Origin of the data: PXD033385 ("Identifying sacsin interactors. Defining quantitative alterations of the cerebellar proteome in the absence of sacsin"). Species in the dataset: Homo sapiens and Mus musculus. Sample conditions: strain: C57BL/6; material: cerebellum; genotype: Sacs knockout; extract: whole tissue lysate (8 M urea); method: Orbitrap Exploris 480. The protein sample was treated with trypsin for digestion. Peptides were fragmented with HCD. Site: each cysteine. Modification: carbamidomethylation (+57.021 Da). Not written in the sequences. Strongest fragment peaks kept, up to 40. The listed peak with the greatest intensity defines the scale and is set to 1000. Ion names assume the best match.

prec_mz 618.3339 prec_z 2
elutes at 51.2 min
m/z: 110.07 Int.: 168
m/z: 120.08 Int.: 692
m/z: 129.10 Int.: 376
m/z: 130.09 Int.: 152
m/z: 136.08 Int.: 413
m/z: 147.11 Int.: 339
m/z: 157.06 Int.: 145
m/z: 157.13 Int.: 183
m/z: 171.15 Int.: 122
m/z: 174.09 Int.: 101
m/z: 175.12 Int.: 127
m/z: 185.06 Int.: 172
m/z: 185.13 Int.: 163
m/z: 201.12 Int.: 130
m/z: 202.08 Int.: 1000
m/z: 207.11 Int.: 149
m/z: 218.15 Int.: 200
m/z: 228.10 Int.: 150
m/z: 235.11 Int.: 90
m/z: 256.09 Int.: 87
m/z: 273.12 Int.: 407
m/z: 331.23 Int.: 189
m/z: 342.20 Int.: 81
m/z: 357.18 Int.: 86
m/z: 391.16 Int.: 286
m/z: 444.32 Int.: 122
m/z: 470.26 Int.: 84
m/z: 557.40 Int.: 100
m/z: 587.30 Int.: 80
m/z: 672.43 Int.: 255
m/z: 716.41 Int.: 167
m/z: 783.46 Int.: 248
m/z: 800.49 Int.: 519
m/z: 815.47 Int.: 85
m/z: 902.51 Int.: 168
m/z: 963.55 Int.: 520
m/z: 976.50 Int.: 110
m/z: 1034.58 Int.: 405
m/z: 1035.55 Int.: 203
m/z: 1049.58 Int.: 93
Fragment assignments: b2 at 202.08, y8 at 963.55, y7 at 800.49, immonium Y at 136.08, b3 at 273.12, y9 at 1034.58, y1-H2O at 129.10, y1 at 147.11, y6 at 672.43, y7-NH3 at 783.46, y2 at 218.15, y3 at 331.23, internal LA-CO at 157.13, b2-NH3 at 185.06, internal LA at 185.13, y1-NH3 at 130.09, internal AY-CO at 207.11, y2-NH3 at 201.12, y4 at 444.32, a2 at 174.09, y5 at 557.40, internal AY at 235.11, b3-NH3 at 256.09, internal QDL at 357.18, internal QDLL at 470.26, internal DLL at 342.20
Assignment: SNAYQDLLLAK, probability 99%
Mods: none
Calculated mass: 1234.6558 Da
Precursor mass error: -2.0 ppm
Backbone bonds with an ion: 9 of 10